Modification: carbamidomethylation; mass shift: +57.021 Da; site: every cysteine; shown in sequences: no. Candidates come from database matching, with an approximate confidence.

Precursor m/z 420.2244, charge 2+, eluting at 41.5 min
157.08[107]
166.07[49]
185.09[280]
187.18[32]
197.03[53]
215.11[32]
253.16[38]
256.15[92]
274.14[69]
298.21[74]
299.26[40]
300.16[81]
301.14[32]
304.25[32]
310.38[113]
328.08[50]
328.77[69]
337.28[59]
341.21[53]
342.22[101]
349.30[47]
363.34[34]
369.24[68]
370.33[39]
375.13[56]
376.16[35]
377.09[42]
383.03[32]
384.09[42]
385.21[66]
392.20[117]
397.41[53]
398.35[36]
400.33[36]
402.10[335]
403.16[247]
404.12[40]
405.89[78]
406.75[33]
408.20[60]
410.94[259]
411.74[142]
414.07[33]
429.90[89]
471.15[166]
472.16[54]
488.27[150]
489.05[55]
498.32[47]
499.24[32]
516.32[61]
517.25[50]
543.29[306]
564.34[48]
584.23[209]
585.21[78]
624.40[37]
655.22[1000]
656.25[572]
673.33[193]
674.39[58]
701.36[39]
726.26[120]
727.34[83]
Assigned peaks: y2 +WH 342.22; y3 +E 471.15; y4 +L 584.23; y5 +A 655.22; y6 +A 726.26; b2 +LA 185.09; b3 +A 256.15; b4 +L 369.24; b5 +E 498.32; a2 157.08; y3 M+1 472.16; y4 M+1 585.21
Best candidate: LAALEWH
Confidence: probable, 95%
Not ruled out: none found
Elemental formula: C40H58N10O10 | Calculated monoisotopic mass: 838.4337 Da | Precursor mass error: +0.6 ppm | Cleavages seen: 5 of 6 | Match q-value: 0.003 | Protein: Uncharacterized protein (CHLRE_12g503450v5, A8IJK6) | Position in protein: 339-345 | Species: Chlamydomonas reinhardtii | Order not shown by the fragments: W6-H7

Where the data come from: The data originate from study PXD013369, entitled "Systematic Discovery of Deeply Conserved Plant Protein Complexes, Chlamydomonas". The sample was sourced from Chlamydomonas reinhardtii. Recorded for this sample: run type: fraction series; material: whole cells; fraction: 50. Enzymatic digestion was performed using trypsin. Fragmentation used: CID. Expect fragment mass errors of up to 0.5 m/z.